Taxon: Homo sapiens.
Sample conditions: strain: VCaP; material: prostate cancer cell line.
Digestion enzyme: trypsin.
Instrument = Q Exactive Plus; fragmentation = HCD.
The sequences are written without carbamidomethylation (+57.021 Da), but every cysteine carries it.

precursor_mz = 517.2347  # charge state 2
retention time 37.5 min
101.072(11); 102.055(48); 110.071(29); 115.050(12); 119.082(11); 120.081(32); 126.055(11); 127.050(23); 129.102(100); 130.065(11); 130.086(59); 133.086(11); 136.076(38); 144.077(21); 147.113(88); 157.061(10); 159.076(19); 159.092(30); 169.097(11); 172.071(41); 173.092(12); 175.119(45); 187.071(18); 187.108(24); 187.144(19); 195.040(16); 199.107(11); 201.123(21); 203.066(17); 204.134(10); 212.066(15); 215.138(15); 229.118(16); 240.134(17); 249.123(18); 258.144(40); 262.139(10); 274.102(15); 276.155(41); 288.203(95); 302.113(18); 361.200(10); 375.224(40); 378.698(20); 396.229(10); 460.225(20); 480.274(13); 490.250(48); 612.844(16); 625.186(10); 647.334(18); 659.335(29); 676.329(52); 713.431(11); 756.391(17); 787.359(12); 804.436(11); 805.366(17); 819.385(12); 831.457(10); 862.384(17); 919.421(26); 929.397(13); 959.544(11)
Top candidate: NGGEWDVEK (99%)
Mods: none
Formula: C44H64N12O17
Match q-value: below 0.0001
Source protein: Protein DOP1B (DOP1B, Q9Y3R5)
Protein positions: 726-734
Order not fixed by the main ion series: none
Fragment annotation:
y1	147.11
y2	276.16
y3	375.22
y4	490.25
y5	676.33
y6	805.37
y8	919.42
b2	172.07
y1-H2O	129.10
y1-NH3	130.09
y2-H2O	258.14
y6-H2O	787.36
b3-NH3	212.07
a2	144.08
Imm-E	102.06
Imm-W	159.09